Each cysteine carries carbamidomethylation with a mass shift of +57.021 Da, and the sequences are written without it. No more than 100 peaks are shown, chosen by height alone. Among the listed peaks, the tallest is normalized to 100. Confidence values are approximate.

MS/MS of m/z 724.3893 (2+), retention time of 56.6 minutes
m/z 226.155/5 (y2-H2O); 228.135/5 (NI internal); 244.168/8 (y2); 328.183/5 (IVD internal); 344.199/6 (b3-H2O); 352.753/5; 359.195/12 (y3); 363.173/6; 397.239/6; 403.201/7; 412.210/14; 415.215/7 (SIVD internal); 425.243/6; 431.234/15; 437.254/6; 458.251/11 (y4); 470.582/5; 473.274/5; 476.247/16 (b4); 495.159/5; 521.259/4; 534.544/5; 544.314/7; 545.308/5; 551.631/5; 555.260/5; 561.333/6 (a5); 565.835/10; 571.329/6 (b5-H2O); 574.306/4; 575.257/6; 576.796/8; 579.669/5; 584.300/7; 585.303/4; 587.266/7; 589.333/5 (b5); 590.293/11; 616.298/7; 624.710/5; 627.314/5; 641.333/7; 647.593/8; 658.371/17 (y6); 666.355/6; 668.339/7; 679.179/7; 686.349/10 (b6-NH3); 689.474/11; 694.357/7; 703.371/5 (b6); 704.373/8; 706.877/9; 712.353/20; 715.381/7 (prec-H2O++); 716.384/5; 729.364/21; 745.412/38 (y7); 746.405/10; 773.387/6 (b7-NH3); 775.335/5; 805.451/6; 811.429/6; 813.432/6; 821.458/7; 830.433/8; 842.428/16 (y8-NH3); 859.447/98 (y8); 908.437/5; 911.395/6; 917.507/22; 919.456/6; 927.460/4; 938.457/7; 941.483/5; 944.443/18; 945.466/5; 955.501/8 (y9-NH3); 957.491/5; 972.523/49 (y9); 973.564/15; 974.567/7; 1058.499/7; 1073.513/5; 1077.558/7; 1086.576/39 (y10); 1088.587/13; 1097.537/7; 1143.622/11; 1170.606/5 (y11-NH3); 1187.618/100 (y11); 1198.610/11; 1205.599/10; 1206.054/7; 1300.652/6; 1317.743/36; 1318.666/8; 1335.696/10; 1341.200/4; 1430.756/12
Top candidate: IFTNINSSIVDPK (confidence 99%)
Explained intensity: 44%
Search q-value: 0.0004
Precursor neutral mass: 1446.764 Da

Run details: Proteolytic enzyme: trypsin. Tandem mass spectra were obtained on timsTOF Pro.